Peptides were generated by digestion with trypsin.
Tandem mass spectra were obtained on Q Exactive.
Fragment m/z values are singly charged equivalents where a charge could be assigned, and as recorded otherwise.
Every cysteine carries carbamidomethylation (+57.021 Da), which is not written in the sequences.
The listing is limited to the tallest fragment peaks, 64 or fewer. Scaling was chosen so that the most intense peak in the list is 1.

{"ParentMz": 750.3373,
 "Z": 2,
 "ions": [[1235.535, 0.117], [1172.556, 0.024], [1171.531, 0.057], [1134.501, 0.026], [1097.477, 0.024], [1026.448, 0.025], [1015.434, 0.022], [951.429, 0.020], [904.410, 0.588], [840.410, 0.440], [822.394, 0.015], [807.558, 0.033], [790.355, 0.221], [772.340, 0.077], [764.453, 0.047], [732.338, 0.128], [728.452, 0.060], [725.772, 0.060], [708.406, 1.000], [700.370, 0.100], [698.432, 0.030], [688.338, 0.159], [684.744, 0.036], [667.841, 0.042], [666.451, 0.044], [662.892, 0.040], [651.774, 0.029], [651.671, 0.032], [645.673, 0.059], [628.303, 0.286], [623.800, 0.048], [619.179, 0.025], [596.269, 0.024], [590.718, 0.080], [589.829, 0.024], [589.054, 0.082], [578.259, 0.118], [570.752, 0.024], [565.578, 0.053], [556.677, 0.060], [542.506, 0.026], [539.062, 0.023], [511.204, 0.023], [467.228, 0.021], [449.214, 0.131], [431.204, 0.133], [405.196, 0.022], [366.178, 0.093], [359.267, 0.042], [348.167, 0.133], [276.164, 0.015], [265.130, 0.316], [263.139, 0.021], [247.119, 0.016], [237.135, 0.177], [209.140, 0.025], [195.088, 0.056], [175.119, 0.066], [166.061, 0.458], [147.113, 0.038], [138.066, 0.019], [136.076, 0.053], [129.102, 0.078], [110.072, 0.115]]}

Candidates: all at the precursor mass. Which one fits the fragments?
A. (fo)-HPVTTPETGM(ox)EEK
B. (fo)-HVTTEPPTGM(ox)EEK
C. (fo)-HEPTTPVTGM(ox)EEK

Option B. Matched fragment ions of the b and y series: 3 for A, 9 for B and 3 for C.

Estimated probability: 85%
Ion assignments: {"110.072": "imm. H", "129.102": "y1-H2O", "138.066": "a1", "147.113": "y1", "166.061": "b1", "237.135": "a2", "247.119": "b2-H2O", "265.130": "b2", "348.167": "b3-H2O", "366.178": "b3", "405.196": "y3", "449.214": "b4-H2O", "467.228": "b4", "578.259": "b5-H2O", "596.269": "b5", "840.410": "y8-CH4SO", "904.410": "y8", "1015.434": "y9-H2O", "1134.501": "y10"}